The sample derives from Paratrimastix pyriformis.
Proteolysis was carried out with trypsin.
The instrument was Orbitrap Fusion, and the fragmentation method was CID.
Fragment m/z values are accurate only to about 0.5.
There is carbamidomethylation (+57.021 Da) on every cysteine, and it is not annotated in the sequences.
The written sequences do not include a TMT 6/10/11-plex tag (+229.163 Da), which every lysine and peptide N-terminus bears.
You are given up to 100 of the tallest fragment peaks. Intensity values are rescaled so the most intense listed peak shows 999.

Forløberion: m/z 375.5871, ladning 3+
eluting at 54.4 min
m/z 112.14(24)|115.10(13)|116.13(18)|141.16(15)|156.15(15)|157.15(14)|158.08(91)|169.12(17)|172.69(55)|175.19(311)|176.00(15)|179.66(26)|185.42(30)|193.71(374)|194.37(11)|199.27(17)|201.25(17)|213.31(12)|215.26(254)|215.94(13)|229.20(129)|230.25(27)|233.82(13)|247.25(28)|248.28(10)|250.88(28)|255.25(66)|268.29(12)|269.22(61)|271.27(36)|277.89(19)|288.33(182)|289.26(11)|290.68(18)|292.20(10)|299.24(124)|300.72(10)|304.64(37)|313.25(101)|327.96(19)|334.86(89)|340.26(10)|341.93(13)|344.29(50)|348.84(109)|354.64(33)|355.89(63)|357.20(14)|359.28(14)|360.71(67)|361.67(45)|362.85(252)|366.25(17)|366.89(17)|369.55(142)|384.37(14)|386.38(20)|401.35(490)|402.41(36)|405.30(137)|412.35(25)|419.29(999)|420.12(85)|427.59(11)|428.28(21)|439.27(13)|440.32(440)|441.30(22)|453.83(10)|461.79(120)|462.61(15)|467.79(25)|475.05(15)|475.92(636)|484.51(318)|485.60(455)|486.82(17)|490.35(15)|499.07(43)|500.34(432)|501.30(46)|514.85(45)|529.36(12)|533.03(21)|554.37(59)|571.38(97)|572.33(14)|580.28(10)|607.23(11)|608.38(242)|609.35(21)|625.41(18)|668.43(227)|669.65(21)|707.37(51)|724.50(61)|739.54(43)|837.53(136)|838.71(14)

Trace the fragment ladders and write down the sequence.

The precursor has m/z 375.5871 and charge 3+, which gives a neutral mass of 1123.739 Da.

y series read C-terminus first; origin at water plus a proton (19.018):
y1 175.19: +156.17 = R
y2 288.33: +113.14 = L/I
y3 401.35: +113.02 = L/I
y4 500.34: +98.99 = V
y5 571.38: +71.04 = A
y6 668.43: +97.05 = P
y7 739.54: +71.11 = A
End of the y ladder to MH+: 385.21 = R with the terminal +229.16

b ions read from the N-terminal end; the starting point is a proton (1.007):
b? 554.37: +553.36 = a gap (residues unknown)
b? 724.50: +170.13 = maybe A + V, or G + L/I; order not shown
b? 837.53: +113.03 = L/I
From the last b ion to the whole peptide (MH+ - H2O): 269.21 = maybe L/I + R; order not shown

The matching sequence is RAPAVLIR, which has a calculated mass of 1123.739 Da. The ladders do not distinguish L from I.

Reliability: secure, 99%
Peak annotations:
b6 2+ 419.29
b7 2+ 475.92
y3 401.35
b2-NH3 440.32
y4 500.34
b1 2+ 193.71
y1 175.19
b5 2+ 362.85
b4-NH3 608.38
y6 668.43
y2 288.33
p-H2O 3+ 369.55
b6 837.53
b2 2+ 229.20
b4 2+ 313.25
y5 571.38
y1-NH3 158.08
y6 2+ 334.86
b5 724.50
b3 554.37
y4 13C 501.30
y7 739.54
y3 13C 402.41
y4 2+ 250.88
b2-NH3 13C 441.30
b4-NH3 13C 609.35
y5 13C 572.33
b6 13C 838.71